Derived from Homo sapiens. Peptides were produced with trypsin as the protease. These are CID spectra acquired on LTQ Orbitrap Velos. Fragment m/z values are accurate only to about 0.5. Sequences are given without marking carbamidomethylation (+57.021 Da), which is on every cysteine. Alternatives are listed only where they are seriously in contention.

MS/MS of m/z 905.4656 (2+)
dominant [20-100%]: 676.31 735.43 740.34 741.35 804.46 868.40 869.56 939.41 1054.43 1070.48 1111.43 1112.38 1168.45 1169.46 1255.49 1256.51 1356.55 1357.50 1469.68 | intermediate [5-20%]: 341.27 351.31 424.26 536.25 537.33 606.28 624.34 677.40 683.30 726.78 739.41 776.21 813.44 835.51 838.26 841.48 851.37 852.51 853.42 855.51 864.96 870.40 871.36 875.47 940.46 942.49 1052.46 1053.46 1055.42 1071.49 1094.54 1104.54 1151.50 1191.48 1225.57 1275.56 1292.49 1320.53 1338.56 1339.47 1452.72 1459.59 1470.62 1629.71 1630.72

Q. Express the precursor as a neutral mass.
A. It is 1808.917 Da, since (m/z − 1.00728) × 2 gives that value.

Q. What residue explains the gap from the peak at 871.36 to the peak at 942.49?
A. The interval measures 71.13 and matches alanine (A), residue mass 71.04.

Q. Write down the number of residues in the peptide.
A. Its length is 19 residues.

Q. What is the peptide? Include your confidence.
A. AIGVLTSGGDAQGM[Oxidation]NAAVR[Label:13C(6)]
Match confidence: 0.99
Alternative assignments: none

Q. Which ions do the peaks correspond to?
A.
mz,ion
351.31,y3+
536.25,y5+
683.30,y6+
740.34,y7+
868.40,y8+
939.41,y9+
1054.43,y10+
1111.43,y11+
1168.45,y12+
1255.49,y13+
1356.55,y14+
1469.68,y15+
735.43,y15++
813.44,y17++
341.27,b4+
871.36,b10+
942.49,b11+
1070.48,b12+
1459.59,b16+
1629.71,b18+
851.37,y8-NH3+
1094.54,y11-NH3+
1151.50,y12-NH3+
1338.56,y14-H2O+
1452.72,y15-NH3+
804.46,y17-H2O++
537.33,b6-H2O+
624.34,b7-H2O+
853.42,b10-H2O+
1052.46,b12-H2O+
741.35,y7+ 13C
852.51,y8-NH3+ 13C
869.56,y8+ 13C
940.46,y9+ 13C
1055.42,y10+ 13C
1071.49,b12+ 13C
1112.38,y11+ 13C
1169.46,y12+ 13C
1256.51,y13+ 13C
1339.47,y14-H2O+ 13C
1357.50,y14+ 13C
1470.62,y15+ 13C

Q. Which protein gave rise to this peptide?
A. ATP-dependent 6-phosphofructokinase, liver type (PFKL, P17858), residues 17 to 35; number of other genes with the same peptide: 1.

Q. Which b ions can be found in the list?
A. b4, b10, b11, b12, b16 and b18.

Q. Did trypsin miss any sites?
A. Missed sites: 0.

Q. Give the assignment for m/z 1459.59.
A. mz=1459.59; ion=b16+; description=the first 16 residues (AIGVLTSGGDAQGMNA), charge 1+